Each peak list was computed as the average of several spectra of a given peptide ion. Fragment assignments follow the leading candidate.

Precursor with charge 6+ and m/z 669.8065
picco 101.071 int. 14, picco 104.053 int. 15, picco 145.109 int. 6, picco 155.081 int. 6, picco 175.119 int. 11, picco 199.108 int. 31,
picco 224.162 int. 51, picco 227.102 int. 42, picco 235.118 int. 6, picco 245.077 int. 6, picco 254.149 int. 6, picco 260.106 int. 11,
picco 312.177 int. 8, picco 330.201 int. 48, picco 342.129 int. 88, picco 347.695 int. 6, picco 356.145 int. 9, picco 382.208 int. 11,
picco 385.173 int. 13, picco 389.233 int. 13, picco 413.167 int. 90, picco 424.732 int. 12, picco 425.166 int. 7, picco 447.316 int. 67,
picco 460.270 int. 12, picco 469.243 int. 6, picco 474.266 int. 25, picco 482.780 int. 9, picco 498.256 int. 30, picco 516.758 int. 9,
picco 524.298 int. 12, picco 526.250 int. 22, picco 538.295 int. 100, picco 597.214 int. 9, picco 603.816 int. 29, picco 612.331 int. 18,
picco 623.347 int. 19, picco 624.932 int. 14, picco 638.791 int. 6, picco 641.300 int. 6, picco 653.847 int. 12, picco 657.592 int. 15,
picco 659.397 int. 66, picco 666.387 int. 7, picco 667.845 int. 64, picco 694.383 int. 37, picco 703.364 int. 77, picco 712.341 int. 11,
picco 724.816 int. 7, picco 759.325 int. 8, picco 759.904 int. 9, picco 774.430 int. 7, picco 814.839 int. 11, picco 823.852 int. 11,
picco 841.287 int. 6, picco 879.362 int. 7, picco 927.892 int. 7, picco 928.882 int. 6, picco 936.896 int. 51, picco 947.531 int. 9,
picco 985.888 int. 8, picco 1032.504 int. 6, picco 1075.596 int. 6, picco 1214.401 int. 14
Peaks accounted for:
175.119,y_1 +R
447.316,y_2 +K[iTRAQ4plex]
224.162,y_2 2+
659.397,y_4 +PD
330.201,y_4 2+
1032.504,y_7 +EED
516.758,y_7 2+
638.791,y_9 2+ +ED
724.816,y_11 2+ +GD
985.888,y_15 2+
657.592,y_15 3+
389.233,b_2 +[iTRAQ4plex]-ML
623.347,b_4 +PH
312.177,b_4 2+
694.383,b_5 +A
347.695,b_5 2+
424.732,b_7 2+ +PG
947.531,b_8 +V
474.266,b_8 2+
538.295,b_9 2+ +Q
603.816,b_10 2+ +M
667.845,b_11 2+ +Q
703.364,b_12 2+ +A
759.904,b_13 2+ +I
759.325,y_12-H3PO4 2+
823.852,y_13-H3PO4 2+
936.896,y_15-H3PO4 2+
666.387,a_5
155.081,internal-PG
199.108,internal-PE-CO
227.102,internal-PE
235.118,internal-PH
245.077,internal-ED
254.149,internal-PGV
260.106,internal-QM
342.129,internal-PED
356.145,internal-PEE
382.208,internal-PGVQ
413.167,internal-PEDA
526.250,internal-PEDAI
641.300,internal-PGVQMQ
101.071,immonium Q
104.053,immonium M
145.109,tag ion
Hits:
#1 [iTRAQ4plex]-MLPHAPGVQMQAIPEDAIPEES[Phospho]GDEDEEDPDK[iTRAQ4plex]R: high, 99%
Modified residues: an iTRAQ 4-plex tag on the N-terminus, phosphorylation on S22 and an iTRAQ 4-plex tag on K32
Chemical formula: C160[13C]6H262N43[15N]2O64PS2
Calculated monoisotopic mass: 4012.7951 Da
Intensity explained: 84%

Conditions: The biological material was derived from Mus musculus. The method of fragmentation was HCD.